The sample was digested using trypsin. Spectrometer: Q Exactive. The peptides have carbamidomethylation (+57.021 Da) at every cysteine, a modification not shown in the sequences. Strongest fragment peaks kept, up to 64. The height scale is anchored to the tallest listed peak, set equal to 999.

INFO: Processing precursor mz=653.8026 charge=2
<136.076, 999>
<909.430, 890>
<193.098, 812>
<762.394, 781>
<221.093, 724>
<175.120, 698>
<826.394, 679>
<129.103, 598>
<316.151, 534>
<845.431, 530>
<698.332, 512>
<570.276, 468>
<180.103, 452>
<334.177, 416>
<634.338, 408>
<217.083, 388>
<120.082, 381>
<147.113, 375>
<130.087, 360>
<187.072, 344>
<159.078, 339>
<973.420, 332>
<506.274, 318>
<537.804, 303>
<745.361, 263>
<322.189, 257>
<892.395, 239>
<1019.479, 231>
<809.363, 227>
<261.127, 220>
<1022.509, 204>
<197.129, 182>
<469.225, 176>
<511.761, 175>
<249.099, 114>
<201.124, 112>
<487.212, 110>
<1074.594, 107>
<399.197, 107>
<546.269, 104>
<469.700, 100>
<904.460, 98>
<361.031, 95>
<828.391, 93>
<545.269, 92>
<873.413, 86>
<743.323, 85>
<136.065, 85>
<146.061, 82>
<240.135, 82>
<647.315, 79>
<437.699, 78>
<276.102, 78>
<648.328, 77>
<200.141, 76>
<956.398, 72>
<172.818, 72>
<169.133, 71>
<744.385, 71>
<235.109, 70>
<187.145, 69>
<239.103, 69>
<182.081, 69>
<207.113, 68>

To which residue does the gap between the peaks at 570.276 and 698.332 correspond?
The match is glutamine (Q): gap 128.056, residue mass 128.059.

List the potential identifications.
GYIM(+15.99)QQTM(+15.99)FR
Probability: 0.99

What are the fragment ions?
175.120 -> y1 +R, 322.189 -> y2 +F, 469.225 -> y3 +M(+15.99), 570.276 -> y4 +T, 698.332 -> y5 +Q, 826.394 -> y6 +Q, 973.420 -> y7 +M(+15.99), 487.212 -> y7^2, 221.093 -> b2 +GY, 334.177 -> b3 +I, 506.274 -> y4-CH4SO, 634.338 -> y5-CH4SO, 762.394 -> y6-CH4SO, 809.363 -> y6-NH3, 909.430 -> y7-CH4SO, 956.398 -> y7-NH3, 1022.509 -> y8-CH4SO, 193.098 -> a2, 120.082 -> immonium F, 136.076 -> immonium Y